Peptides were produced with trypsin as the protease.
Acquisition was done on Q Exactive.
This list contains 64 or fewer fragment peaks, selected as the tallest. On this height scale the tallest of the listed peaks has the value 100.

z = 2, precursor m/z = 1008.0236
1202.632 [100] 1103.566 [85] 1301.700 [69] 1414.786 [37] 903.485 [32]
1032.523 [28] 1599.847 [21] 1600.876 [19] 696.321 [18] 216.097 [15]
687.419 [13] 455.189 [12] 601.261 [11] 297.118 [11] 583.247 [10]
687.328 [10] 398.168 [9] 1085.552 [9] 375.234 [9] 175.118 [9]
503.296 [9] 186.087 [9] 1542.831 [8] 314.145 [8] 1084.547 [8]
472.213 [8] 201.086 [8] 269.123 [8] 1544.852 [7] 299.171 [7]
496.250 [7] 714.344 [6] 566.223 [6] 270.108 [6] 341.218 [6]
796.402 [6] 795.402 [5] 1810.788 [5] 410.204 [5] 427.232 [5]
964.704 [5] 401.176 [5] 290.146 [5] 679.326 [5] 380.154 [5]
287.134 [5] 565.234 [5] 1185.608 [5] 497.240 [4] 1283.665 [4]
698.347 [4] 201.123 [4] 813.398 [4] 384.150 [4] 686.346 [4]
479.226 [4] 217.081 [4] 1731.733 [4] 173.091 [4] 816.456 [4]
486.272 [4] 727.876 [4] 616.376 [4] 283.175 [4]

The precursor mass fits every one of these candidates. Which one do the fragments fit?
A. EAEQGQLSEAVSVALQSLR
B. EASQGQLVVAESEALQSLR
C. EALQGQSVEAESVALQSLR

Candidate B. In terms of matched b and y ions, the counts are 6 for A, 18 for B and 10 for C.

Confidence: 99%
Ion assignments:
1202.632  y11
1103.566  y10
1301.700  y12
1414.786  y13
903.485  y8
1032.523  y9
1599.847  y15
696.321  b7-H2O
216.097  internal-SQ
687.419  y6
455.189  b5-H2O
601.261  b6
583.247  b6-H2O
398.168  b4-H2O
1085.552  y10-H2O
375.234  y3
175.118  y1
503.296  y4
186.087  internal-QG
1542.831  y14
314.145  internal-QGQ
201.086  b2
269.123  internal-ASQ-H2O
299.171  internal-GQL
714.344  b7
270.108  b3-H2O
341.218  internal-QLV
795.402  b8-H2O
401.176  internal-SQGQ
287.134  internal-ASQ
1185.608  y11-NH3
201.123  internal-SL
813.398  b8
686.346  a7
217.081  internal-ES
173.091  a2
816.456  y7
616.376  y5